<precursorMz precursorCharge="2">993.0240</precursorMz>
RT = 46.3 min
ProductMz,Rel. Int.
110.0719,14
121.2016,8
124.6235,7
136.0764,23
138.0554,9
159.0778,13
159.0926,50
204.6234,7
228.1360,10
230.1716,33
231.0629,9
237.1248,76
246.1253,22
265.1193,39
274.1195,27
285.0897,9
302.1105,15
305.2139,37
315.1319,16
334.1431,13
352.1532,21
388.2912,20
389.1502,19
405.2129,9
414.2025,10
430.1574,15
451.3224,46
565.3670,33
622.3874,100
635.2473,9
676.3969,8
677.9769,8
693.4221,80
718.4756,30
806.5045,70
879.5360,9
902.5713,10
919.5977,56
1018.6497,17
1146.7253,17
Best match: [TMTpro]-FIEYM[Oxidation]PFDGNK[TMTpro] - fairly confident
Formula: C80[13C]14H139N15[15N]4O25S
Theoretical neutral mass: 1984.0261 Da
Matched intensity: 24%
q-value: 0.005
Protein: Molybdenum cofactor biosynthesis protein 1 (Mocs1, Q5RKZ7)
Protein positions: 245-255
Precursor neutral mass: 1984.033 Da
Stretches of unproven order: F1-I2, E3-D8, G9-N10
Fragment matches: 136.08 (immonium Y); 305.21 (tag ion); 451.32 (y1); 565.37 (b2); 622.39 (y3); 676.40 (b3-H2O)

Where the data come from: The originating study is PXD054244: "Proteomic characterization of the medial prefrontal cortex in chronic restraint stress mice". The sample was sourced from Mus musculus. Sample conditions: material: medial prefrontal cortex. Enzyme: trypsin. The spectra were recorded on Orbitrap Fusion Lumos.